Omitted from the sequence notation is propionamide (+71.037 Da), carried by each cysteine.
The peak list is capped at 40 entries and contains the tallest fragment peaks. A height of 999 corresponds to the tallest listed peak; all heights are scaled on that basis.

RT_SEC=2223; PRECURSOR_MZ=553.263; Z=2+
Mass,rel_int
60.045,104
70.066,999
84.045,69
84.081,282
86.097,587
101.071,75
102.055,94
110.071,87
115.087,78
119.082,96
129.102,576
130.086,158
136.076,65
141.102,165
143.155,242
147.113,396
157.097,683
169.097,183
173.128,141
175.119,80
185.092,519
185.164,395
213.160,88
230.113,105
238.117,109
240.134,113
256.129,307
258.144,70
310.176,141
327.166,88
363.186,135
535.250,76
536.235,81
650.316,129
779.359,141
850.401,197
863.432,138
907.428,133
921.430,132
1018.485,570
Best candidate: SPAAECLSEK
Estimated probability: 99%
Competing matches: none found
Modifications: only the fixed ones
Molecular formula: C45H76N12O18S
Theoretical neutral mass: 1104.5121 Da
Share of listed intensity explained: 77%
Bond coverage: 7 of 9
Organism: Homo sapiens
Order taken from the database: C6-L7, S8-E9
Fragment assignments: {"147.113": "y1 +K", "363.186": "y3 +SE", "650.316": "y5 +CL", "779.359": "y6 +E", "850.401": "y7 +A", "921.430": "y8 +A", "1018.485": "y9 +P", "185.092": "b2 +SP", "256.129": "b3 +A", "327.166": "b4 +A", "129.102": "y1-H2O", "130.086": "y1-NH3", "258.144": "y2-H2O", "238.117": "b3-H2O", "60.045": "a1", "157.097": "a2", "141.102": "internal PA-CO", "169.097": "internal PA", "240.134": "internal PAA", "70.066": "P immonium", "84.045": "E-H2O immonium", "84.081": "K-NH3 immonium", "86.097": "L/I immonium", "102.055": "E immonium"}

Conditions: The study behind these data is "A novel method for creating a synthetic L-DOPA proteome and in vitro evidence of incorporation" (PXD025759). The sample material stems from Homo sapiens. Sample details: strain: SH-SY5Y; material: cell lysate tryptic digest (pooled, untreated cells); treatment: none (unconverted control digest); dose: none. The digestion used trypsin. The mass spectrometer was Q Exactive.